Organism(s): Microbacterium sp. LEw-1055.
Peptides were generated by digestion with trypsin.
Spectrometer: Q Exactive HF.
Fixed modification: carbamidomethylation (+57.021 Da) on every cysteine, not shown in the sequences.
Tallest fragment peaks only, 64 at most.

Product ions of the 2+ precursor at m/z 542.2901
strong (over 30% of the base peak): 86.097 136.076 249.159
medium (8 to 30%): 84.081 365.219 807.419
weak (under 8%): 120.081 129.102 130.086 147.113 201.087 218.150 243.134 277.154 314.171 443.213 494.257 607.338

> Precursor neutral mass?
By the relation M = (m/z − 1.00728) × 2, M is 1082.566 Da.

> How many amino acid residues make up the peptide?
9 residues.

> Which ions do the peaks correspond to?
y1 +K	147.113
y2 +A	218.150
y3 +F	365.219
y4 +E	494.257
y5 +L	607.338
y7 +AE	807.419
b2 +LY	277.154
y1-H2O	129.102
y1-NH3	130.086
a2	249.159
internal-AE	201.087
internal-EL	243.134
internal-AEL	314.171
internal-AELE	443.213
immonium K-NH3	84.081
immonium L/I	86.097
immonium F	120.081
immonium Y	136.076

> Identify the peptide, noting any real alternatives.
LYAELEFAK (99%)

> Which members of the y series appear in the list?
y1, y2, y3, y4, y5 and y7.

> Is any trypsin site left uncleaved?
Missed sites: 0.

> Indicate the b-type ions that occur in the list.
b2.

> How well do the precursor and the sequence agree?
The error is +0.8 ppm, given a calculated m/z of 542.2897.